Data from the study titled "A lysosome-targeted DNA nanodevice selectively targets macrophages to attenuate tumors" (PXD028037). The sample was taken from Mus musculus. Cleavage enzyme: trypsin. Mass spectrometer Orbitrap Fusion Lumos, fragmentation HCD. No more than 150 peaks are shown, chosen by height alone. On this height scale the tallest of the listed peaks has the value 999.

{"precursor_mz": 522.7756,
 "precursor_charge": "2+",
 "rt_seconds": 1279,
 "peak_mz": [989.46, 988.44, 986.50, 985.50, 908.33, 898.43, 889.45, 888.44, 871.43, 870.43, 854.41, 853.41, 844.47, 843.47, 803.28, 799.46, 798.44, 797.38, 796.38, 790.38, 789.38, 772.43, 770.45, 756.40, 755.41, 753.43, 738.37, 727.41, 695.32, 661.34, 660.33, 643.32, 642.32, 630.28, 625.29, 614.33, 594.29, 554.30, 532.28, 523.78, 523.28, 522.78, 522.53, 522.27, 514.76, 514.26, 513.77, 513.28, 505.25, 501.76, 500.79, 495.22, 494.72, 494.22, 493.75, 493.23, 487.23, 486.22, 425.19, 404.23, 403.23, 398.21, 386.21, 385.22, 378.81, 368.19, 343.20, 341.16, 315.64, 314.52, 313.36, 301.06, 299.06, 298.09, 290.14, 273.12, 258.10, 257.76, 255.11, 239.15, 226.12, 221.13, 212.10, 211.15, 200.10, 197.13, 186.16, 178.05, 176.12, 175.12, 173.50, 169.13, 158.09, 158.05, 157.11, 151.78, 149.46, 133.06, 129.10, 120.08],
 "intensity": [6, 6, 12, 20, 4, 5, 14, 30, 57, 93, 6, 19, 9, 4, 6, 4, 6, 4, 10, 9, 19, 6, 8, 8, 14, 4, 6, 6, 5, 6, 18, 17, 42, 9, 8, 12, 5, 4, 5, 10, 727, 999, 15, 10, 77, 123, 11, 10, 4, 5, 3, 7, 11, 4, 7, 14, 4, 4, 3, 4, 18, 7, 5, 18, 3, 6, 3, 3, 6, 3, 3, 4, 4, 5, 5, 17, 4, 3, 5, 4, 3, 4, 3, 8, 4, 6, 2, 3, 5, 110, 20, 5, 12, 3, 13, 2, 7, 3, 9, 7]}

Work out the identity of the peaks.
175.12,y1
290.14,y2
403.23,y3
532.28,y4
660.33,y5
789.38,y6
888.44,y7
385.22,b3
513.28,b4
642.32,b5
755.41,b6
870.43,b7
157.11,y1-H2O
158.09,y1-NH3
273.12,y2-NH3
239.15,b2-NH3
368.19,b3-NH3
625.29,b5-NH3
738.37,b6-NH3
853.41,b7-NH3
727.41,a6
513.77,parent-H2O 2+
514.26,parent-NH3 2+
522.78,parent 2+
176.12,y1 iso1
404.23,y3 iso1
514.76,parent-NH3 2+ iso1
523.28,parent 2+ iso1
523.78,parent 2+ iso2
643.32,b5 iso1
661.34,y5 iso1
790.38,y6 iso1
854.41,b7-NH3 iso1
871.43,b7 iso1
889.45,y7 iso1

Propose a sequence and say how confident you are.
RVEQELDR (prob. 0.99)

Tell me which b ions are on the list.
b3, b4, b5, b6 and b7.

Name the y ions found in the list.
y1, y2, y3, y4, y5, y6 and y7.